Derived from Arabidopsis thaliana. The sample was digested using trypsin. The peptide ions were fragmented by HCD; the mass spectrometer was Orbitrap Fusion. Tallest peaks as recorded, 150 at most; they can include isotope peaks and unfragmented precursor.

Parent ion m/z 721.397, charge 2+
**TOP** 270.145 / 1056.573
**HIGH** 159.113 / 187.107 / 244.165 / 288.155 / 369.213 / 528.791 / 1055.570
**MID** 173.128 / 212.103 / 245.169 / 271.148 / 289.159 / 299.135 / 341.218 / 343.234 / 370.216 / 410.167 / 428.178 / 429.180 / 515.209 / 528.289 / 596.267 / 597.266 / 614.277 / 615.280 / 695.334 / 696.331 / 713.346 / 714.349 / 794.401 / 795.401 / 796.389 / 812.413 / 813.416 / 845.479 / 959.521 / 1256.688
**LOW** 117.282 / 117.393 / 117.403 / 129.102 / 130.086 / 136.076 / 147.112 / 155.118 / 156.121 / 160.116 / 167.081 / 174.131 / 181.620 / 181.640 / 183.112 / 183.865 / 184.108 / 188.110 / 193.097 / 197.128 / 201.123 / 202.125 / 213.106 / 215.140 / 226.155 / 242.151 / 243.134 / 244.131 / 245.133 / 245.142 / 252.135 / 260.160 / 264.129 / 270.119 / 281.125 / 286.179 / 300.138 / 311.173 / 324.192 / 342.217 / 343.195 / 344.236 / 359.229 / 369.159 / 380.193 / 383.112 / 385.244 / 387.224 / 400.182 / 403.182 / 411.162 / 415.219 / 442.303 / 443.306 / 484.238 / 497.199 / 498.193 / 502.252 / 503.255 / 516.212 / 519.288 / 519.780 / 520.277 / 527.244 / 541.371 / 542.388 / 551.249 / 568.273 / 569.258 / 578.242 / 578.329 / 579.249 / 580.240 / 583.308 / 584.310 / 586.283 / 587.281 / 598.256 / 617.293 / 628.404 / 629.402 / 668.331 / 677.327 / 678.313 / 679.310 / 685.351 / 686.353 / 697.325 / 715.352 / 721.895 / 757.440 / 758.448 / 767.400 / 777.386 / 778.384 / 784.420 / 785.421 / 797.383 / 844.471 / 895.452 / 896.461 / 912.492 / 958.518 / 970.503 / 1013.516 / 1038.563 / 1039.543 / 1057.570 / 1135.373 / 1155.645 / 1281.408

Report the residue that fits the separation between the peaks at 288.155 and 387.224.
The distance between the peaks is 99.069, which fits the residue mass of valine (V), 99.068.

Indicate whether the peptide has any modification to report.
No modifications to list.

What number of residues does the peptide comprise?
14 residues.

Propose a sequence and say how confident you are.
SVTVPNSESVVVPK
How sure: very high

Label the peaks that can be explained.
129.102 (y1-H2O+) | 130.086 (y1-NH3+) | 147.112 (y1+) | 159.113 (a2+) | 160.116 (a2+ isotope) | 173.128 (internal VT-CO) | 174.131 (internal VT-CO isotope) | 183.112 (internal VT-H2O) | 184.108 (internal PN-CO) | 187.107 (b2+) | 188.110 (b2+ isotope) | 197.128 (internal VP) | 201.123 (internal VT) | 202.125 (internal VT isotope) | 212.103 (internal PN) | 213.106 (internal PN isotope) | 226.155 (y2-H2O+) | 244.165 (y2+) | 245.169 (y2+ isotope) | 260.160 (a3+) | 270.145 (b3-H2O+) | 271.148 (b3-H2O+ isotope) | 281.125 (internal PNS-H2O) | 288.155 (b3+) | 289.159 (b3+ isotope) | 299.135 (internal PNS) | 300.138 (internal PNS isotope) | 311.173 (internal VPN) | 343.234 (y3+) | 344.236 (y3+ isotope) | 359.229 (a4+) | 369.213 (b4-H2O+) | 370.216 (b4-H2O+ isotope) | 385.244 (internal SVVV) | 387.224 (b4+) | 403.182 (internal SESV) | 415.219 (internal ESVV) | 428.178 (internal PNSE) | 429.180 (internal PNSE isotope) | 442.303 (y4+) | 443.306 (y4+ isotope) | 515.209 (internal PNSES) | 516.212 (internal PNSES isotope) | 519.288 (y10-H2O++) | 519.780 (y10-NH3++) | 528.289 (y10++) | 541.371 (y5+) | 614.277 (internal PNSESV) | 615.280 (internal PNSESV isotope) | 628.404 (y6+) | 685.351 (b7+) | 757.440 (y7+) | 796.389 (b8-H2O+) | 844.471 (y8+) | 958.518 (y9+) | 1055.570 (y10+)

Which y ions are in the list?
y1, y2, y3, y4, y5, y6, y7, y8, y9 and y10.

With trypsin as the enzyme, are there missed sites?
The peptide contains none.